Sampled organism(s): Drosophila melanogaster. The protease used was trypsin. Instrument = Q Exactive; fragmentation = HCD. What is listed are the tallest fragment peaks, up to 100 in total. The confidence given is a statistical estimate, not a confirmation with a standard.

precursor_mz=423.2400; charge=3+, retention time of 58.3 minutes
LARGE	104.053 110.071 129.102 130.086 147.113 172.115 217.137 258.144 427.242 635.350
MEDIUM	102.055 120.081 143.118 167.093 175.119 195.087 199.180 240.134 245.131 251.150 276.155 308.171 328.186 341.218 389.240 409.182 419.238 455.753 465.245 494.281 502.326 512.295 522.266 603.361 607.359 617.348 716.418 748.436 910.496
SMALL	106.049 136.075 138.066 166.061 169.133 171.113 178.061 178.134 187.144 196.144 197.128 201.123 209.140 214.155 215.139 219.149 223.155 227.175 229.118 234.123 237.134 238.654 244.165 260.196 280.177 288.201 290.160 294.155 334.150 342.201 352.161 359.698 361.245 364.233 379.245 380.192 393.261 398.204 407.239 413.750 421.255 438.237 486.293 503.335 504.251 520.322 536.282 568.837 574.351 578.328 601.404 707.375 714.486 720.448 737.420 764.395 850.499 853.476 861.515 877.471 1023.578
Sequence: MLLGHVDLIEK
Conf.: 0.99
PTMs: none | Elemental formula: C57H98N14O16S | Monoisotopic mass: 1266.7006 Da | Error: -1.9 ppm | Bond coverage: 10 of 10 | Source protein: DNA-directed RNA polymerases I, II, and III subunit RPABC5 (Polr2L, Q9VC49) | Position in protein: 48-58 | Residues the ladder does not order: none
Assignments: 147.113 -> y1; 276.155 -> y2; 389.240 -> y3; 502.326 -> y4; 617.348 -> y5; 716.418 -> y6; 853.476 -> y7; 427.242 -> y7++; 910.496 -> y8; 455.753 -> y8++; 1023.578 -> y9; 512.295 -> y9++; 568.837 -> y10++; 245.131 -> b2; 129.102 -> y1-H2O; 130.086 -> y1-NH3; 258.144 -> y2-H2O; 217.137 -> a2; 143.118 -> internal-LG-CO; 167.093 -> internal-GH-CO; 171.113 -> internal-LG; 195.087 -> internal-GH; 199.180 -> internal-LL-CO; 201.123 -> internal-DL-CO; 209.140 -> internal-HV-CO; 227.175 -> internal-LL; 229.118 -> internal-DL; 237.134 -> internal-HV; 294.155 -> internal-GHV; 308.171 -> internal-LGH; 328.186 -> internal-VDL; 342.201 -> internal-DLI; 352.161 -> internal-HVD; 407.239 -> internal-LGHV; 409.182 -> internal-GHVD; 421.255 -> internal-LLGH; 465.245 -> internal-HVDL; 102.055 -> imm E; 104.053 -> imm M; 110.071 -> imm H